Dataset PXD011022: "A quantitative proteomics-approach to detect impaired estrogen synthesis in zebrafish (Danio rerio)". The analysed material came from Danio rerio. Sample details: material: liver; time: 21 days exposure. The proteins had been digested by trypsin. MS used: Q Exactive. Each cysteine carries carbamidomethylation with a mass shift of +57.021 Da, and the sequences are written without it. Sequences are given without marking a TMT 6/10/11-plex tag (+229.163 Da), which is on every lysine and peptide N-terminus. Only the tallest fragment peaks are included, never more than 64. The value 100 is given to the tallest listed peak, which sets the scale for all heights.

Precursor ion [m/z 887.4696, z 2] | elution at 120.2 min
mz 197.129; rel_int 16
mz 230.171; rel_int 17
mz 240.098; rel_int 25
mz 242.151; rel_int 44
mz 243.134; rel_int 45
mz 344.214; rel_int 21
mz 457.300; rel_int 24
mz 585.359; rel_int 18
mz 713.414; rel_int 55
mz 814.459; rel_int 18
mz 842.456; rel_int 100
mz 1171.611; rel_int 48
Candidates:
1. NLQQEITDLTEQL | 99%
Modified residues: only the fixed ones
Mass error: -6.3 ppm
Share of listed intensity explained: 90%
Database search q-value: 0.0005
Source protein: Myosin heavy chain, fast skeletal muscle (myhb, F1QVX3)
Position in protein: 1506-1518
Organism: Danio rerio
Peak labels: 842.456: b5 | 713.414: b4 | 1171.611: b8 | 243.134: y2-NH3 | 242.151: y2-H2O | 457.300: b2 | 344.214: b1 | 814.459: a5 | 585.359: b3 | 230.171: tag ion